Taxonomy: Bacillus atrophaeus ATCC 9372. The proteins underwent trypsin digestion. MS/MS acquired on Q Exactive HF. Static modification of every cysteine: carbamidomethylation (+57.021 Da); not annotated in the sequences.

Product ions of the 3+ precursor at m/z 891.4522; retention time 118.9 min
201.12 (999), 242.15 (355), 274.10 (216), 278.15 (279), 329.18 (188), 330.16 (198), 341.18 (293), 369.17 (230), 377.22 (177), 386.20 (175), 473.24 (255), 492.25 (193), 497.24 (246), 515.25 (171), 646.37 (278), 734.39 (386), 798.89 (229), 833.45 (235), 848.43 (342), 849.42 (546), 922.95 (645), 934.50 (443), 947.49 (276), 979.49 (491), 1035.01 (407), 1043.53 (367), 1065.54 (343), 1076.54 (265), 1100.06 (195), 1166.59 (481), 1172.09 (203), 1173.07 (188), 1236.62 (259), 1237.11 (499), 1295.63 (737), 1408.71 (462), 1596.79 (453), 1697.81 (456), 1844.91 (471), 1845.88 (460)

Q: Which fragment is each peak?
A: b2+ at 201.12, internal LQ at 242.15, internal EGS at 274.10, y2+ at 278.15, internal SLQ at 329.18, b3+ at 330.16, b4-H2O+ at 369.17, y3+ at 377.22, internal GSLQ at 386.20, y4+ at 492.25, y6+ at 734.39, y14++ at 798.89, y7+ at 833.45, y15++ at 849.42, y16++ at 922.95, y8+ at 934.50, y17++ at 979.49, y18-NH3++ at 1035.01, y18++ at 1043.53, y9+ at 1065.54, y19++ at 1100.06, y10+ at 1166.59, y21++ at 1172.09, y22++ at 1236.62, y22++ isotope at 1237.11, y11+ at 1295.63, y12+ at 1408.71, y14+ at 1596.79, y15+ at 1697.81, y16+ at 1844.91

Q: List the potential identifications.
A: TVEGSLQIFTGMIETMTVNKDVMK
Est. probability: 99%
Lower-ranked matches: n/a